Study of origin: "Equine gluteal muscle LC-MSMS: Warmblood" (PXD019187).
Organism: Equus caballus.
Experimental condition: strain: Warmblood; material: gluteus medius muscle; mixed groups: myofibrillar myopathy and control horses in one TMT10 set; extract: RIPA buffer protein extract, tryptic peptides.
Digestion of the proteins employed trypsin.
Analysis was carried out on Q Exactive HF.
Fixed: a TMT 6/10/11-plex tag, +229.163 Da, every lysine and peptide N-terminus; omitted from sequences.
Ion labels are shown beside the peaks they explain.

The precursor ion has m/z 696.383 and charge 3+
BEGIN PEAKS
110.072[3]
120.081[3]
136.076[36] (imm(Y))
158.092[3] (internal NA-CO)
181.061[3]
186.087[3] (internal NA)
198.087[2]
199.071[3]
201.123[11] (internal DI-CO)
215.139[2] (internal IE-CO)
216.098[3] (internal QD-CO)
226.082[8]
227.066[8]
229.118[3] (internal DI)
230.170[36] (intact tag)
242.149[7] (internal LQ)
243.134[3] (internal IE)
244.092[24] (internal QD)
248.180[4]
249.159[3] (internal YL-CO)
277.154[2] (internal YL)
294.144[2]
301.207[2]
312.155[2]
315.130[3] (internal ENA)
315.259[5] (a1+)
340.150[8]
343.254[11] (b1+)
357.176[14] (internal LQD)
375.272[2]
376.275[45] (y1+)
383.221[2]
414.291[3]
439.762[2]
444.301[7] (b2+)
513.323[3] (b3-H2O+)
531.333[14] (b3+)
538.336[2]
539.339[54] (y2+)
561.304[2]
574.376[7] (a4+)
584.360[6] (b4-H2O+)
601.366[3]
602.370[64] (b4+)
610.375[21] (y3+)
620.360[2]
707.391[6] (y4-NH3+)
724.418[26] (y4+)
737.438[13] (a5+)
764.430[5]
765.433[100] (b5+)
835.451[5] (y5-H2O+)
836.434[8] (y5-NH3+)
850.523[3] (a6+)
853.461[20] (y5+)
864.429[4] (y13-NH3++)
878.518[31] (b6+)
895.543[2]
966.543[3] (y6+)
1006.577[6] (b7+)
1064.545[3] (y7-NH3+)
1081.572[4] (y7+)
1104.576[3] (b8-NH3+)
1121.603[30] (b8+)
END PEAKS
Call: ITSAYLQDIENAYK, probability 99%
PTMs: only the fixed ones | Formula: C89[13C]8H153N19[15N]2O29 | Calculated monoisotopic mass: 2086.1352 Da | Precursor neutral mass: 2086.127 Da | Order not shown by the fragments: none